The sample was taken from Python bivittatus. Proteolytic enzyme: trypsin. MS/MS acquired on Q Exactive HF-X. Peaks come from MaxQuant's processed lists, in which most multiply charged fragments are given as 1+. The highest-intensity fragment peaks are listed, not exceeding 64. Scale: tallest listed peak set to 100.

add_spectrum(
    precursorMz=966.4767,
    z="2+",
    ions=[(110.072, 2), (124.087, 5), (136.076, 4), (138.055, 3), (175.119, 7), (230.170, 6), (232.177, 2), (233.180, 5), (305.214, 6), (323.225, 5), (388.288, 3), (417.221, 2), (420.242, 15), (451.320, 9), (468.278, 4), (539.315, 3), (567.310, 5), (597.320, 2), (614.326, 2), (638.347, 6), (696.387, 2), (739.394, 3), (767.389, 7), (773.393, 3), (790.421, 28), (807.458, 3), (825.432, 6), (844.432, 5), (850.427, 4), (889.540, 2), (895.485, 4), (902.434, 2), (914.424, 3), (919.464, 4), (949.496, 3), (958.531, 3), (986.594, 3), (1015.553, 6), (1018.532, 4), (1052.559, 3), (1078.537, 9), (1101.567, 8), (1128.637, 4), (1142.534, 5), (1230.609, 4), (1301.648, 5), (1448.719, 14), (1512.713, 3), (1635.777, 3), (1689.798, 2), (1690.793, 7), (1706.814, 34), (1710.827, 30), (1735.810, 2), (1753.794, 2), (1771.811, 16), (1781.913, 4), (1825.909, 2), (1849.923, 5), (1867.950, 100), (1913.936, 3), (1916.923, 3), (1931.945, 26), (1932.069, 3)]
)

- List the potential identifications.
  [+304.2071]-DFAEM[+15.9949]VEPYLNQR (0.99)

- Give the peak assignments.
  imm(Y) 136.076; y1 175.119; cleaved tag 305.214; y3 417.221; b1 420.242; a2 539.315; b2 567.310; b3 638.347; a4 739.394; b4 767.389; y6-NH3 773.393; y6 790.421; b5-CH4SO 850.427; y7-NH3 902.434; b5 914.424; y7 919.464; b6-CH4SO 949.496; y8 1018.532; b7-CH4SO 1078.537; y9-CH4SO 1101.567; b7 1142.534; y10-CH4SO 1230.609; y11-CH4SO 1301.648; y12-CH4SO 1448.719; y12 1512.713; parent 1931.945

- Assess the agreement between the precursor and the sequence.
  Calc. m/z 966.4783, error -1.6 ppm.

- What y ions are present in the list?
  y1, y3, y6, y7, y8 and y12.

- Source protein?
  GTP-binding protein 8 (GTPBP8, A0A9F5MRG5), residues 179 to 191.

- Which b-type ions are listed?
  b1, b2, b3, b4, b5 and b7.